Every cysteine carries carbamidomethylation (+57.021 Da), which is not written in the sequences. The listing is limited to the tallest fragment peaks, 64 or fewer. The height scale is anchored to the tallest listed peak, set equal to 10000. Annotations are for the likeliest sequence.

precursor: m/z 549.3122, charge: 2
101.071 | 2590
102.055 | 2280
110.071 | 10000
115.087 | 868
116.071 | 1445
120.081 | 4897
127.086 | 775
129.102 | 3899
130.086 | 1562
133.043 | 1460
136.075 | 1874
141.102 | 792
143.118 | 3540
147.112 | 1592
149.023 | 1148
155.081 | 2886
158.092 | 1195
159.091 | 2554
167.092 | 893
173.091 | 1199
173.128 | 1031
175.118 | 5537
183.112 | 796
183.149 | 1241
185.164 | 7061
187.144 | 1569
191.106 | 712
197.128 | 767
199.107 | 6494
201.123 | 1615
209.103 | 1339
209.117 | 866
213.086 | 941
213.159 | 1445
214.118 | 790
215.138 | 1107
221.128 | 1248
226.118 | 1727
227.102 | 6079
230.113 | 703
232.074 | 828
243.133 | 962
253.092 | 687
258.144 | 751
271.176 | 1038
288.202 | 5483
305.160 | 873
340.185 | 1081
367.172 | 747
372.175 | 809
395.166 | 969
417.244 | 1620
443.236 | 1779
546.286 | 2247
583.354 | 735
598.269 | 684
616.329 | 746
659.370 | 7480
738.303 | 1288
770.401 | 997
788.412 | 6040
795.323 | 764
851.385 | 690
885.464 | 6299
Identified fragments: 659.370 y5; 185.164 a2; 885.464 y7; 788.412 y6; 175.118 y1; 288.202 y2; 102.055 immonium E; 546.286 y4; 443.236 y7++; 417.244 y3; 213.159 b2; 158.092 y1-NH3; 340.185 int LPE; 271.176 y2-NH3; 770.401 y6-H2O; 372.175 int ELE; 598.269 int PELEE
Shortlist: {"VLPELEEIR": 0.99}
Mods: none; Elemental formula: C49H84N12O16; Calculated mass: 1096.6128 Da; Mass error: -2.7 ppm; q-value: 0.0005; From protein: Spectrin alpha chain, erythrocytic 1 (Spta1, D4A678); Residues: 105-113; Neutral mass: 1096.610 Da; Residues whose order the peaks leave open: V1-L2

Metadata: The sample was sourced from Rattus norvegicus. Cleavage enzyme: trypsin.